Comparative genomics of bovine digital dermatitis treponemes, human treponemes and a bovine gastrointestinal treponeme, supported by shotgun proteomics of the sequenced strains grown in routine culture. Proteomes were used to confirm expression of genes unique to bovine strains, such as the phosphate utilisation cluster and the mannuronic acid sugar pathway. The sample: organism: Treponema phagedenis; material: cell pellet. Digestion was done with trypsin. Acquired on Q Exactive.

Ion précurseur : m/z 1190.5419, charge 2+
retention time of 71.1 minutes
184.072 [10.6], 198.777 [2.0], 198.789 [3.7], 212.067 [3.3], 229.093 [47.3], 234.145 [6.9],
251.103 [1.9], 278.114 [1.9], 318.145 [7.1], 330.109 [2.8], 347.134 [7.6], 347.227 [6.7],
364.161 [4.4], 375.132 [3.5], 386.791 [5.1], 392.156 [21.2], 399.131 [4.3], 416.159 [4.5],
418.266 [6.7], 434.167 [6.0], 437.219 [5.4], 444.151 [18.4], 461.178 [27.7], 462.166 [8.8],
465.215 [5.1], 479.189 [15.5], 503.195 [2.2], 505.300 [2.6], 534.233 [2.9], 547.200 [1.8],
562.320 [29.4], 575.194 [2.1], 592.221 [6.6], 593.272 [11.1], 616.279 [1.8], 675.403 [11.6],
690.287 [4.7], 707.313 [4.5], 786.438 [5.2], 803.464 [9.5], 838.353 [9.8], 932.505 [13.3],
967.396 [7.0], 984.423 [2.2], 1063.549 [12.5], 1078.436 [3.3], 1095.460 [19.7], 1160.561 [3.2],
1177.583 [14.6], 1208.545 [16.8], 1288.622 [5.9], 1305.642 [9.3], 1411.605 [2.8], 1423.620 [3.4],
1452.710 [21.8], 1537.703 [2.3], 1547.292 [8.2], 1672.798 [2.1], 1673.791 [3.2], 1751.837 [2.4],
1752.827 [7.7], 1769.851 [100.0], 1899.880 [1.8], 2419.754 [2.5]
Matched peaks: {"1769.851": "y16", "562.320": "y6", "1452.710": "y13", "1177.583": "y11", "932.505": "y9", "1063.549": "y10", "675.403": "y7", "593.272": "internal-PGYFQ", "803.464": "y8", "1305.642": "y12", "1752.827": "y16-NH3", "318.145": "internal-PGY", "234.145": "y2", "418.266": "y4", "347.227": "y3", "1288.622": "y12-NH3", "786.438": "y8-NH3", "465.215": "internal-PGYF", "707.313": "internal-PGYFQN", "375.132": "internal-NME", "1673.791": "y15 isotope", "1160.561": "y11-NH3", "505.300": "y5", "1751.837": "y16-H2O", "503.195": "internal-QNME", "1672.798": "y15", "251.103": "internal-YS", "278.114": "internal-NY", "1899.880": "y17-NH3"}
Assignment: (+42.01)-GNYSM(+15.99)PGYFQNMEQIGSALSK (0.90)
Molecular formula: C103H154N26O35S2; Calculated monoisotopic mass: 2379.0511 Da; Precursor error: +7.6 ppm; Intensity explained: 51%